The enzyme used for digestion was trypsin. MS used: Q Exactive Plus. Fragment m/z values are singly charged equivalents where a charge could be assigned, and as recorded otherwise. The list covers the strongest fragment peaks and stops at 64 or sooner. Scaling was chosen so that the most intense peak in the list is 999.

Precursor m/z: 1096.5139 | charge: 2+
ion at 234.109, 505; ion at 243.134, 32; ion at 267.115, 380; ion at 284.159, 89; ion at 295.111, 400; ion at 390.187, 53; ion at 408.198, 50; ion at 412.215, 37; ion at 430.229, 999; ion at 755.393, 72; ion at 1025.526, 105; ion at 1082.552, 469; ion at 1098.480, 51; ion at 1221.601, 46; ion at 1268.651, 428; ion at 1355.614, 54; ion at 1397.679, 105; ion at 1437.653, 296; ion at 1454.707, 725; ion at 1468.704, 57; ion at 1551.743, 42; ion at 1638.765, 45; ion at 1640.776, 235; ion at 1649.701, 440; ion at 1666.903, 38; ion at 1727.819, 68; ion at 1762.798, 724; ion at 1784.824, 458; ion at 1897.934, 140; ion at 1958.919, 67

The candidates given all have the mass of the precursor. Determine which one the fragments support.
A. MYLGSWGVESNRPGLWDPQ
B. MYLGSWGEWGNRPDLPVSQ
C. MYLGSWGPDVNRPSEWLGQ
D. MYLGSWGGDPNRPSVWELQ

(B)
b and y ions that find a matching peak: 9 for A, 18 for B, 8 for C and 8 for D.

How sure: 99%
Interpreted peaks: 234.109 is y2, 267.115 is a2, 284.159 is int. PVS, 295.111 is b2, 390.187 is b3-H2O, 408.198 is b3, 412.215 is y4-H2O, 430.229 is y4, 755.393 is y7, 1025.526 is y9, 1082.552 is y10, 1268.651 is y11, 1397.679 is y12, 1437.653 is b12, 1454.707 is y13, 1640.776 is y14, 1649.701 is b14, 1727.819 is y15, 1762.798 is b15, 1784.824 is y16, 1897.934 is y17, 1958.919 is b17